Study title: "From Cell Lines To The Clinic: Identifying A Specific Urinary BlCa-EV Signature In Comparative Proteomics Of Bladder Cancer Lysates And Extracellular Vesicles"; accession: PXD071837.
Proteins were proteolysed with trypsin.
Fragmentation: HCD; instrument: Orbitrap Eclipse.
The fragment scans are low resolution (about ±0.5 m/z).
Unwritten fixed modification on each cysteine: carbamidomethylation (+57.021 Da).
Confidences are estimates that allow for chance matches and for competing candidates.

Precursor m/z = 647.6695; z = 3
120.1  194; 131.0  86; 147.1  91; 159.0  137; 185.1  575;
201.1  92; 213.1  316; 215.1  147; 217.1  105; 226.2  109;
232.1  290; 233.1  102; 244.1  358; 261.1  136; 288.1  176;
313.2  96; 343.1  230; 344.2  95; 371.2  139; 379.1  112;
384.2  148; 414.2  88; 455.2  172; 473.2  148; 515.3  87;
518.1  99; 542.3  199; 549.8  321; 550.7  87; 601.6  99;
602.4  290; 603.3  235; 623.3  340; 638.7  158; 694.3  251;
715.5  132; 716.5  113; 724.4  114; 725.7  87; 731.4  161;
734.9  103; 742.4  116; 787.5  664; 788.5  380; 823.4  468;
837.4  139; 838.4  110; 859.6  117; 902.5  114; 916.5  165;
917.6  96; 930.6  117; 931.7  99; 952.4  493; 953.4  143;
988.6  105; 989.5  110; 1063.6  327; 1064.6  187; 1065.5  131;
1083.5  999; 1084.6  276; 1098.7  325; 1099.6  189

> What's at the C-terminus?
The residue is lysine (K).

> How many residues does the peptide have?
Residues: 21.

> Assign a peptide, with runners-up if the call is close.
SAATAAPTATPAAQESGTIPK (prob. 0.99)

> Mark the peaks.
147.1 (y1) | 244.1 (y2) | 515.3 (y5) | 602.4 (y6) | 731.4 (y7) | 859.6 (y8) | 930.6 (y9) | 1098.7 (y11) | 549.8 (y11(2+)) | 734.9 (y15(2+)) | 159.0 (b2) | 473.2 (b6) | 226.2 (y2-18) | 313.2 (b4-18) | 384.2 (b5-18) | 455.2 (b6-18) | 724.4 (b9-18) | 131.0 (a2) | 742.4 (b9 or b17(2+)) | 1099.6 (y11 iso1)